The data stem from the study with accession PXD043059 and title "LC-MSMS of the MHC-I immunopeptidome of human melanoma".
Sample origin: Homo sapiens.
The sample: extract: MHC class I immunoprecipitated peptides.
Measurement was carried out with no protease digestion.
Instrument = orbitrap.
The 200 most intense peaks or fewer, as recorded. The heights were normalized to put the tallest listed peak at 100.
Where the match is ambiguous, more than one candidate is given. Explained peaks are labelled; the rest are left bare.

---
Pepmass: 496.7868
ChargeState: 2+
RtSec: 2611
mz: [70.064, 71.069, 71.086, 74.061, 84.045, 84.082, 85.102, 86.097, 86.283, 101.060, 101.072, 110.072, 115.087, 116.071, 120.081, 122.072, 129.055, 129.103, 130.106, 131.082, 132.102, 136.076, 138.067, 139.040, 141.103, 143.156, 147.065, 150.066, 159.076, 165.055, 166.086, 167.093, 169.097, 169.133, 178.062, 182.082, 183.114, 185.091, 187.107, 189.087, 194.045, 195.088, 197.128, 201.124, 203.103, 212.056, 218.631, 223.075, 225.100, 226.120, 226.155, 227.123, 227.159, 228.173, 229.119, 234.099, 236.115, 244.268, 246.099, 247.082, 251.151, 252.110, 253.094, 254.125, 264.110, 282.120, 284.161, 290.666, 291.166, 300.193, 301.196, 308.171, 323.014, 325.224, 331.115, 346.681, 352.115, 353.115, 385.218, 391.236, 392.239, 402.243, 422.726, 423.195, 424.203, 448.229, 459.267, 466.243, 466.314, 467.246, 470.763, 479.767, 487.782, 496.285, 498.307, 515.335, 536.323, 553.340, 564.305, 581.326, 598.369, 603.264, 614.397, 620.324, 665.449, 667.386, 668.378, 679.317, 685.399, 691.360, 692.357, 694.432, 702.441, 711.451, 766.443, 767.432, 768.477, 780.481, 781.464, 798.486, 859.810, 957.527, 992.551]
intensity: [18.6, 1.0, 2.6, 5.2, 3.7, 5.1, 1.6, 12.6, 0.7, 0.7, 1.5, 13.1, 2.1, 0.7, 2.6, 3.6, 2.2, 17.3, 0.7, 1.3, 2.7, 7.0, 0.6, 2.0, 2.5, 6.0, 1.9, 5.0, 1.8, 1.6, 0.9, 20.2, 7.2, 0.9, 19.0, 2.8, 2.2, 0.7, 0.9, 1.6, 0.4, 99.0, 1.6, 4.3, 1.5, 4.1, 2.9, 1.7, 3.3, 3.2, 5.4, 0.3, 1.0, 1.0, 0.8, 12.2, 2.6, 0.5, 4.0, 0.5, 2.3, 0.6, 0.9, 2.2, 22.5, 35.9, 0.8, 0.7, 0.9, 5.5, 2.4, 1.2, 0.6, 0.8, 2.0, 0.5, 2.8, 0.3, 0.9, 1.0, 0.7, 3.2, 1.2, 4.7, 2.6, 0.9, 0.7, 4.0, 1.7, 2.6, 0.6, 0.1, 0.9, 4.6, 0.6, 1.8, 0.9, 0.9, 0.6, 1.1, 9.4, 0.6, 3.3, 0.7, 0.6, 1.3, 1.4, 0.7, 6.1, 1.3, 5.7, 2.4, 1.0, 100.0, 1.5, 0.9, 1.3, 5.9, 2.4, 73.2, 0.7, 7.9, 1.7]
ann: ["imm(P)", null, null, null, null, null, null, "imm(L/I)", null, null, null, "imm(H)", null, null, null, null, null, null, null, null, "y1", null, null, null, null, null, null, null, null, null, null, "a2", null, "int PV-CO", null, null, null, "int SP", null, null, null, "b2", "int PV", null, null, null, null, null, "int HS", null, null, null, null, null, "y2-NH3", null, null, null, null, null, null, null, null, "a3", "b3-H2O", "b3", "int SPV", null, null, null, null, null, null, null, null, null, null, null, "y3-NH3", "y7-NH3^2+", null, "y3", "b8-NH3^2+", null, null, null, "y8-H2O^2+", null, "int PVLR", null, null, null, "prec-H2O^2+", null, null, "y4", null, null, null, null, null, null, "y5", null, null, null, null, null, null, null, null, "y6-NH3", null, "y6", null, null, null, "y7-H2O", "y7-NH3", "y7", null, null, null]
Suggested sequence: GHSPVLRNI
Confidence in the match: high, 99%
Formula: C43H73N15O12; Error: +2.8 ppm; Protein: M-phase inducer phosphatase 2 (CDC25B, P30305); Location: 158-166; Precursor neutral mass: 991.559 Da